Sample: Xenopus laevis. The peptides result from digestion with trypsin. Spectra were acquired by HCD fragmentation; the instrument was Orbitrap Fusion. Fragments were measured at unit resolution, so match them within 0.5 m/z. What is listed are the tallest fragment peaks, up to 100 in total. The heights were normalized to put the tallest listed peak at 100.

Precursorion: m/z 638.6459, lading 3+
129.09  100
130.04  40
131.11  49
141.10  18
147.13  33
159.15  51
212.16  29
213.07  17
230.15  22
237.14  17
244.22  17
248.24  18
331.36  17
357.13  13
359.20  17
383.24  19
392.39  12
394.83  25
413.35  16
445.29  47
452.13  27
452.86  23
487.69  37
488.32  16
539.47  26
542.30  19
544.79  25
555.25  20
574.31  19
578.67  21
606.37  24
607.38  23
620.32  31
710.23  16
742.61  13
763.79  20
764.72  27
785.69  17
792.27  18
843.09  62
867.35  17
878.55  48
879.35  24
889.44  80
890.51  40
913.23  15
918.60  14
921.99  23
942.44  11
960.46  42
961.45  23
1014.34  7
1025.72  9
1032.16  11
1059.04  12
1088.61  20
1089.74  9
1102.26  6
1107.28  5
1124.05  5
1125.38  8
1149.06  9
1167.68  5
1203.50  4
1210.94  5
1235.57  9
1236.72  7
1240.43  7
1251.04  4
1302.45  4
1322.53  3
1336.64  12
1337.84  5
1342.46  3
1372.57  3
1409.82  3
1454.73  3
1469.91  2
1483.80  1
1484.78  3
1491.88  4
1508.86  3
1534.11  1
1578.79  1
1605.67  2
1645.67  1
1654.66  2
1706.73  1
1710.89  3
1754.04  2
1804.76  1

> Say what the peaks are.
129.09 -> y1-H2O, 131.11 -> a2, 141.10 -> b2-H2O, 147.13 -> y1, 159.15 -> b2, 212.16 -> b3-H2O, 230.15 -> b3, 248.24 -> y2, 359.20 -> y3-H2O, 445.29 -> y8++, 488.32 -> y4-H2O, 544.79 -> y10++, 620.32 -> y5, 742.61 -> y13++, 792.27 -> y7, 843.09 -> y15++, 878.55 -> y16++, 889.44 -> y8, 890.51 -> y8 13C, 921.99 -> y17++, 942.44 -> y9-H2O, 960.46 -> y9, 961.45 -> y9 13C, 1088.61 -> y10, 1089.74 -> y10 13C, 1235.57 -> y11, 1236.72 -> y11 13C, 1336.64 -> y12, 1483.80 -> y13

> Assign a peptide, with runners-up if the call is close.
ASASNFTFKAPATNEETK (99%)

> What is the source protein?
Nuclear pore complex protein Nup153 (ranbp2.L, A0A8J1MB46), residues 1734 to 1751.

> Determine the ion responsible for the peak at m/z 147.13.
The annotation at m/z 147.13 is y1, which stands for the last residue (K), charge 1+.

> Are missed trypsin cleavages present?
missed=1; after K9.

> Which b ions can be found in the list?
b2 and b3.